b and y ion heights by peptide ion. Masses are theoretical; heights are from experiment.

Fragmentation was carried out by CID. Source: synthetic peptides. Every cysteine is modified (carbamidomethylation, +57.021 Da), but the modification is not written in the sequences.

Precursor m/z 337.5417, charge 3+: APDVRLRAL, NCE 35
132.102 (int. 1)(y1) 169.097 (int. 4)(b2) 203.139 (int. 1)(y2) 270.150 (int. 1)(b5²⁺) 284.124 (int. 23)(b3)
326.692 (int. 1)(b6²⁺) 359.240 (int. 1)(y3) 364.250 (int. 75)(y6²⁺) 383.193 (int. 1)(b4) 404.743 (int. 1)(b7²⁺)
421.764 (int. 58)(y7²⁺) 470.290 (int. 100)(y8²⁺) 472.324 (int. 1)(y4)

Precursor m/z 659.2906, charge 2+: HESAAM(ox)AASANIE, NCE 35
261.145 (int. 2)(y2) 267.109 (int. 1)(b2) 322.129 (int. 1)(b6²⁺) 354.141 (int. 1)(b3) 357.647 (int. 1)(b7²⁺)
375.187 (int. 2)(y3) 393.166 (int. 1)(b8²⁺) 425.178 (int. 1)(b4) 436.682 (int. 1)(b9²⁺) 446.225 (int. 2)(y4)
472.201 (int. 1)(b10²⁺) 496.215 (int. 1)(b5) 529.222 (int. 6)(b11²⁺) 533.257 (int. 7)(y5) 585.764 (int. 100)(b12²⁺)
604.294 (int. 2)(y6) 643.250 (int. 3)(b6) 675.331 (int. 2)(y7) 714.288 (int. 3)(b7) 785.325 (int. 14)(b8)
822.366 (int. 1)(y8) 872.357 (int. 5)(b9) 893.403 (int. 1)(y9) 943.394 (int. 6)(b10) 964.440 (int. 1)(y10)
1051.472 (int. 1)(y11) 1057.437 (int. 7)(b11) 1170.521 (int. 1)(b12) 1180.515 (int. 1)(y12)

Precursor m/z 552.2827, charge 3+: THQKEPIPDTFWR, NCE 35
175.119 (int. 1)(y1) 181.103 (int. 1)(y2²⁺) 184.090 (int. 1)(b3²⁺) 239.114 (int. 20)(b2) 248.137 (int. 1)(b4²⁺)
254.637 (int. 1)(y3²⁺) 305.161 (int. 2)(y4²⁺) 312.659 (int. 1)(b5²⁺) 361.185 (int. 11)(b6²⁺) 361.198 (int. 11)(y2)
362.674 (int. 1)(y5²⁺) 367.172 (int. 6)(b3) 411.201 (int. 81)(y6²⁺) 417.727 (int. 72)(b7²⁺) 466.253 (int. 3)(b8²⁺)
495.267 (int. 3)(b4) 508.267 (int. 4)(y3) 516.269 (int. 3)(y8²⁺) 523.767 (int. 4)(b9²⁺) 574.291 (int. 1)(b10²⁺)
580.790 (int. 2)(y9²⁺) 609.314 (int. 13)(y4) 624.310 (int. 6)(b5) 644.838 (int. 7)(y10²⁺) 647.825 (int. 1)(b11²⁺)
708.867 (int. 34)(y11²⁺) 721.363 (int. 2)(b6) 724.341 (int. 9)(y5) 740.865 (int. 1)(b12²⁺) 777.397 (int. 1)(y12²⁺)
821.394 (int. 100)(y6) 834.447 (int. 45)(b7) 934.478 (int. 1)(y7) 1031.531 (int. 2)(y8) 1046.526 (int. 1)(b9)
1147.574 (int. 1)(b10) 1160.573 (int. 1)(y9)

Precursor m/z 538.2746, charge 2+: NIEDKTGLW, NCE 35
205.097 (int. 11)(y1) 228.134 (int. 25)(b2) 300.653 (int. 1)(b5²⁺) 318.181 (int. 1)(y2) 351.177 (int. 1)(b6²⁺)
357.177 (int. 7)(b3) 360.190 (int. 1)(y6²⁺) 375.203 (int. 1)(y3) 424.711 (int. 1)(y7²⁺) 436.230 (int. 2)(b8²⁺)
472.204 (int. 3)(b4) 476.250 (int. 3)(y4) 481.253 (int. 5)(y8²⁺) 600.299 (int. 2)(b5) 604.345 (int. 3)(y5)
701.346 (int. 2)(b6) 719.372 (int. 15)(y6) 758.368 (int. 1)(b7) 848.415 (int. 100)(y7) 871.452 (int. 21)(b8)
961.499 (int. 1)(y8)

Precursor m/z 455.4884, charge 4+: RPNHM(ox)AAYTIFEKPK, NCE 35
147.113 (int. 3)(y1) 167.773 (int. 1)(y4³⁺) 169.093 (int. 1)(b4³⁺) 186.634 (int. 2)(y3²⁺) 216.795 (int. 1)(y5³⁺)
218.104 (int. 1)(b5³⁺) 244.166 (int. 7)(y2) 251.155 (int. 1)(y4²⁺) 253.135 (int. 6)(b4²⁺) 254.161 (int. 8)(b2)
265.462 (int. 1)(b7³⁺) 288.173 (int. 1)(y7³⁺) 324.689 (int. 62)(y5²⁺) 326.653 (int. 9)(b5²⁺) 342.527 (int. 2)(y8³⁺)
353.499 (int. 10)(b9³⁺) 362.171 (int. 10)(b6²⁺) 366.206 (int. 2)(y9³⁺) 368.204 (int. 3)(b3) 372.261 (int. 11)(y3)
381.231 (int. 7)(y6²⁺) 391.194 (int. 3)(b10³⁺) 397.690 (int. 22)(b7²⁺) 431.755 (int. 5)(y7²⁺) 438.897 (int. 5)(y11³⁺)
479.222 (int. 25)(b8²⁺) 483.231 (int. 10)(b12³⁺) 484.583 (int. 5)(y12³⁺) 501.303 (int. 35)(y4) 505.263 (int. 10)(b4)
513.287 (int. 13)(y8²⁺) 522.598 (int. 13)(y13³⁺) 525.929 (int. 4)(b13³⁺) 529.745 (int. 70)(b9²⁺) 548.805 (int. 5)(y9²⁺)
554.948 (int. 6)(y14³⁺) 558.280 (int. 9)(b14³⁺) 584.324 (int. 20)(y10²⁺) 586.287 (int. 22)(b10²⁺) 648.372 (int. 100)(y5)
652.298 (int. 1)(b5) 657.842 (int. 15)(y11²⁺) 659.822 (int. 4)(b11²⁺) 723.336 (int. 1)(b6) 724.343 (int. 5)(b12²⁺)
726.371 (int. 1)(y12²⁺) 761.456 (int. 5)(y6) 783.393 (int. 1)(y13²⁺) 788.390 (int. 1)(b13²⁺) 794.373 (int. 2)(b7)
862.503 (int. 1)(y7) 957.436 (int. 1)(b8) 1025.567 (int. 1)(y8) 1058.484 (int. 1)(b9) 1171.568 (int. 1)(b10)

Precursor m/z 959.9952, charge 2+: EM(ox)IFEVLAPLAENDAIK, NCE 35
277.085 (int. 1)(b2) 331.234 (int. 1)(y3) 390.169 (int. 3)(b3) 437.237 (int. 1)(y8²⁺) 446.261 (int. 1)(y4)
485.764 (int. 1)(y9²⁺) 521.282 (int. 1)(y10²⁺) 537.238 (int. 2)(b4) 560.304 (int. 3)(y5) 627.359 (int. 1)(y12²⁺)
666.280 (int. 3)(b5) 689.346 (int. 5)(y6) 760.384 (int. 6)(y7) 765.349 (int. 12)(b6) 765.414 (int. 12)(y14²⁺)
873.468 (int. 2)(y8) 878.433 (int. 25)(b7) 895.474 (int. 1)(y16²⁺) 949.470 (int. 44)(b8) 970.520 (int. 100)(y9)
1041.557 (int. 67)(y10) 1046.523 (int. 1)(b9) 1154.642 (int. 37)(y11) 1159.607 (int. 2)(b10) 1230.644 (int. 2)(b11)
1253.710 (int. 12)(y12) 1359.687 (int. 1)(b12) 1382.753 (int. 6)(y13) 1473.729 (int. 1)(b13) 1529.821 (int. 4)(y14)
1588.756 (int. 1)(b14) 1642.905 (int. 1)(y15) 1659.793 (int. 1)(b15) 1772.878 (int. 2)(b16)

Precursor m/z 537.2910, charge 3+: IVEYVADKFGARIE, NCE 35
209.126 (int. 1)(y3²⁺) 213.160 (int. 10)(b2) 261.145 (int. 4)(y2) 273.156 (int. 1)(y5²⁺) 342.202 (int. 2)(b3)
346.690 (int. 2)(y6²⁺) 410.737 (int. 1)(y7²⁺) 417.246 (int. 1)(y3) 459.750 (int. 1)(b8²⁺) 468.251 (int. 3)(y8²⁺)
488.283 (int. 3)(y4) 503.769 (int. 10)(y9²⁺) 505.266 (int. 3)(b4) 533.284 (int. 1)(b9²⁺) 545.304 (int. 9)(y5)
553.304 (int. 7)(y10²⁺) 561.795 (int. 1)(b10²⁺) 597.314 (int. 1)(b11²⁺) 604.334 (int. 3)(b5) 634.835 (int. 14)(y11²⁺)
675.364 (int. 4)(b12²⁺) 675.371 (int. 4)(b6) 692.373 (int. 5)(y6) 699.357 (int. 100)(y12²⁺) 731.906 (int. 2)(b13²⁺)
748.891 (int. 12)(y13²⁺) 790.398 (int. 1)(b7) 820.468 (int. 1)(y7) 918.493 (int. 4)(b8) 935.495 (int. 1)(y8)
1006.532 (int. 1)(y9) 1065.562 (int. 1)(b9) 1105.600 (int. 1)(y10) 1122.583 (int. 1)(b10)

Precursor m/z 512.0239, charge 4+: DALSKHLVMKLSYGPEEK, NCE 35
147.113 (int. 1)(y1) 187.071 (int. 13)(b2) 203.103 (int. 1)(y3²⁺) 218.119 (int. 1)(b6³⁺) 251.629 (int. 6)(y4²⁺)
258.145 (int. 17)(b5²⁺) 276.155 (int. 25)(y2) 280.140 (int. 2)(y5²⁺) 288.836 (int. 1)(b8³⁺) 300.155 (int. 4)(b3)
326.674 (int. 4)(b6²⁺) 332.516 (int. 1)(b9³⁺) 361.671 (int. 3)(y6²⁺) 375.215 (int. 2)(b10³⁺) 383.216 (int. 11)(b7²⁺)
387.187 (int. 4)(b4) 394.534 (int. 1)(y10³⁺) 405.187 (int. 3)(y7²⁺) 405.198 (int. 3)(y3) 412.909 (int. 6)(b11³⁺)
427.557 (int. 3)(y11³⁺) 432.751 (int. 12)(b8²⁺) 441.920 (int. 4)(b12³⁺) 496.274 (int. 14)(b13³⁺) 498.271 (int. 9)(b9²⁺)
502.251 (int. 12)(y4) 510.938 (int. 1)(y13³⁺) 525.777 (int. 7)(y9²⁺) 553.636 (int. 8)(y14³⁺) 559.272 (int. 24)(y5)
562.318 (int. 8)(b10²⁺) 590.647 (int. 100)(b16³⁺) 591.297 (int. 94)(y10²⁺) 640.831 (int. 43)(y11²⁺) 652.341 (int. 10)(b6)
662.376 (int. 5)(b12²⁺) 697.373 (int. 25)(y12²⁺) 722.336 (int. 15)(y6) 743.908 (int. 6)(b13²⁺) 765.903 (int. 30)(y13²⁺)
772.419 (int. 14)(b14²⁺) 809.368 (int. 15)(y7) 829.950 (int. 3)(y14²⁺) 864.494 (int. 2)(b8) 873.466 (int. 2)(y15²⁺)
885.466 (int. 5)(b16²⁺) 922.452 (int. 8)(y8) 995.534 (int. 1)(b9) 1050.547 (int. 1)(y9) 1123.629 (int. 1)(b10)
1181.587 (int. 1)(y10) 1236.713 (int. 1)(b11) 1280.656 (int. 1)(y11)

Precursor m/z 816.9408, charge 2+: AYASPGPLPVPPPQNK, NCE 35
235.108 (int. 1)(b2) 261.156 (int. 1)(y2) 306.145 (int. 1)(b3) 389.214 (int. 1)(y3) 393.177 (int. 4)(b4)
486.267 (int. 4)(y4) 490.230 (int. 2)(b5) 495.293 (int. 1)(y9²⁺) 543.819 (int. 1)(y10²⁺) 547.251 (int. 2)(b6)
572.330 (int. 2)(y11²⁺) 583.320 (int. 3)(y5) 620.856 (int. 77)(y12²⁺) 644.304 (int. 1)(b7) 664.372 (int. 31)(y13²⁺)
680.373 (int. 100)(y6) 699.891 (int. 11)(y14²⁺) 757.388 (int. 11)(b8) 779.441 (int. 1)(y7) 781.422 (int. 6)(y15²⁺)
854.441 (int. 1)(b9) 876.494 (int. 18)(y8) 953.509 (int. 82)(b10) 989.578 (int. 1)(y9) 1050.562 (int. 3)(b11)
1086.631 (int. 7)(y10) 1143.652 (int. 6)(y11) 1147.615 (int. 2)(b12) 1240.705 (int. 33)(y12) 1244.667 (int. 1)(b13)
1327.737 (int. 3)(y13) 1372.726 (int. 1)(b14) 1398.774 (int. 1)(y14) 1486.769 (int. 2)(b15)

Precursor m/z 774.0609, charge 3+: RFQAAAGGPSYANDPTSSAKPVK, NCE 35
246.181 (int. 1)(y2) 252.140 (int. 1)(b4²⁺) 304.177 (int. 2)(b2) 315.203 (int. 1)(y6²⁺) 323.177 (int. 1)(b6²⁺)
343.234 (int. 31)(y3) 351.688 (int. 2)(b7²⁺) 380.198 (int. 4)(b8²⁺) 409.243 (int. 1)(y8²⁺) 428.725 (int. 2)(b9²⁺)
432.235 (int. 3)(b3) 457.769 (int. 64)(y9²⁺) 471.329 (int. 6)(y4) 472.241 (int. 6)(b10²⁺) 503.272 (int. 9)(b4)
515.282 (int. 10)(y10²⁺) 542.366 (int. 6)(y5) 553.773 (int. 9)(b11²⁺) 572.304 (int. 17)(y11²⁺) 574.310 (int. 25)(b5)
589.291 (int. 14)(b12²⁺) 607.822 (int. 17)(y12²⁺) 629.398 (int. 12)(y6) 645.347 (int. 37)(b6) 646.313 (int. 19)(b13²⁺)
689.354 (int. 10)(y13²⁺) 702.368 (int. 21)(b7) 703.826 (int. 16)(b14²⁺) 716.430 (int. 20)(y7) 732.870 (int. 1)(y14²⁺)
752.352 (int. 3)(b15²⁺) 759.390 (int. 50)(b8) 781.396 (int. 1)(y15²⁺) 802.876 (int. 3)(b16²⁺) 809.907 (int. 5)(y16²⁺)
817.478 (int. 17)(y8) 838.418 (int. 5)(y17²⁺) 856.442 (int. 1)(b9) 873.936 (int. 4)(y18²⁺) 889.908 (int. 2)(b18²⁺)
909.455 (int. 2)(y19²⁺) 914.531 (int. 100)(y9) 925.427 (int. 39)(b19²⁺) 943.474 (int. 31)(b10) 989.474 (int. 8)(b20²⁺)
1009.003 (int. 1)(y21²⁺) 1029.557 (int. 33)(y10) 1082.537 (int. 4)(y22²⁺) 1087.535 (int. 15)(b22²⁺) 1106.538 (int. 23)(b11)
1143.600 (int. 40)(y11) 1177.575 (int. 16)(b12) 1214.638 (int. 23)(y12) 1291.618 (int. 8)(b13) 1377.701 (int. 5)(y13)
1406.645 (int. 41)(b14) 1464.733 (int. 1)(y14) 1503.698 (int. 1)(b15) 1561.786 (int. 1)(y15) 1604.745 (int. 1)(b16)
1691.777 (int. 1)(b17) 1849.846 (int. 1)(b19)

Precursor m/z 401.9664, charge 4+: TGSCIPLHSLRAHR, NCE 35
128.410 (int. 2)(y3³⁺) 159.076 (int. 14)(b2) 175.119 (int. 7)(y1) 180.444 (int. 1)(y4³⁺) 192.111 (int. 1)(y3²⁺)
218.138 (int. 1)(y5³⁺) 246.108 (int. 10)(b3) 247.149 (int. 1)(y6³⁺) 270.162 (int. 4)(y4²⁺) 292.835 (int. 10)(y7³⁺)
312.178 (int. 1)(y2) 330.530 (int. 1)(y8³⁺) 362.881 (int. 41)(y9³⁺) 370.220 (int. 17)(y6²⁺) 383.215 (int. 7)(y3)
400.576 (int. 1)(y10³⁺) 406.139 (int. 1)(b4) 408.217 (int. 1)(b11³⁺) 433.713 (int. 1)(b8²⁺) 438.749 (int. 19)(y7²⁺)
453.919 (int. 18)(y11³⁺) 477.229 (int. 22)(b9²⁺) 477.582 (int. 10)(b13³⁺) 482.930 (int. 91)(y12³⁺) 495.291 (int. 9)(y8²⁺)
501.937 (int. 95)(y13³⁺) 519.223 (int. 2)(b5) 539.316 (int. 1)(y4) 543.818 (int. 100)(y9²⁺) 600.360 (int. 14)(y10²⁺)
616.276 (int. 1)(b6) 647.340 (int. 1)(b12²⁺) 652.400 (int. 1)(y5) 680.375 (int. 3)(y11²⁺) 729.360 (int. 1)(b7)